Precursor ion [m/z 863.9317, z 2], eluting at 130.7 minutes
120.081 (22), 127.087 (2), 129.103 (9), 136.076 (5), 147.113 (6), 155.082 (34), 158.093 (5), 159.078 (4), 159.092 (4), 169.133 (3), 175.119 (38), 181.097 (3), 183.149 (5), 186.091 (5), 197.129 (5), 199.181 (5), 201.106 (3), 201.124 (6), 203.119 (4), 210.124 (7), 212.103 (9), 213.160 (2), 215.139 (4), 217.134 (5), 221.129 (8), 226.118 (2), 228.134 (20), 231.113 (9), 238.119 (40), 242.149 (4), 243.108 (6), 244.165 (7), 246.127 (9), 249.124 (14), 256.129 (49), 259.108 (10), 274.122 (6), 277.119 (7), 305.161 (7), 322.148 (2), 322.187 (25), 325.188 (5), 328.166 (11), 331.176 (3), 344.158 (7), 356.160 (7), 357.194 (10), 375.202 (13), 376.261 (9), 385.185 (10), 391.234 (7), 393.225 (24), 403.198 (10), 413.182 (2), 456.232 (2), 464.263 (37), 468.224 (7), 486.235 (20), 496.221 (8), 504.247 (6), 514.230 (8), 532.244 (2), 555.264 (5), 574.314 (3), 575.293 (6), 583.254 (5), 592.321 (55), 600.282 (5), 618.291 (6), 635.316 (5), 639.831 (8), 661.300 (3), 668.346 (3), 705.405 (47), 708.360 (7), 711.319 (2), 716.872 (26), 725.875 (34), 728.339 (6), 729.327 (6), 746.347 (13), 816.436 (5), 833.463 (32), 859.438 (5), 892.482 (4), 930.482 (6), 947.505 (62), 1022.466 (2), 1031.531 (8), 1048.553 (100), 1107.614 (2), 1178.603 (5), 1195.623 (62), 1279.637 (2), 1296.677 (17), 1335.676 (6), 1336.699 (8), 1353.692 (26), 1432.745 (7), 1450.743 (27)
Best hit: [+27.9949]-FTPGTFTNQIQAAFR
Match probability: 85%
PTMs: formylation on the N-terminus; Theoretical neutral mass: 1725.8475 Da; Precursor error: +0.8 ppm; Share of listed intensity explained: 73%; Bonds covered: 13 of 14; From protein: Small ribosomal subunit protein uS2 (Rpsa, P14206); Residues: 103-117; Observed mass: 1725.849 Da; Residues whose order the peaks leave open: F1-T2
Fragment assignments: 1048.553 (y(9)); 947.505 (y(8)); 1195.623 (y(10)); 592.321 (y(5)); 256.129 (internal TPG); 705.405 (y(6)); 238.119 (internal TPG-18); 175.119 (y(1)); 464.263 (y(4)); 725.875 (y(13)(2+)); 155.082 (internal PG); 833.463 (y(7)); 1450.743 (y(13)); 716.872 (y(13)-18(2+)); 1353.692 (y(12)); 322.187 (y(2)); 393.225 (y(3)); 120.081 (immonium F); 1296.677 (y(11)); 249.124 (a(2)); 259.108 (b(2)-18); 403.198 (internal PGTF); 639.831 (y(11)-18(2+)); 1031.531 (y(9)-17); 514.230 (b(5)-18); 1432.745 (y(13)-18); 356.160 (b(3)-18); 305.161 (y(2)-17); 277.119 (b(2)); 344.158 (internal TNQ); 504.247 (a(5)); 1335.676 (y(12)-18); 618.291 (internal PGTFTN); 930.482 (y(8)-17); 575.293 (y(5)-17); 243.108 (internal NQ); 816.436 (y(7)-17); 158.093 (y(1)-17); 1178.603 (y(10)-17); 242.149 (internal QI); 159.078 (internal GT); 668.346 (y(12)-18(2+)); 661.300 (b(6)-18); 1022.466 (b(9)); 127.087 (internal PG-28); 1279.637 (y(11)-17); 532.244 (b(5)); 413.182 (b(4)-18)

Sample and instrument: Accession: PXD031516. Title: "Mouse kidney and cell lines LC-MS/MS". Sample species: Mus musculus. Conditions of this sample: genotype: wild type. The digest was prepared with trypsin. Spectra were acquired by HCD fragmentation.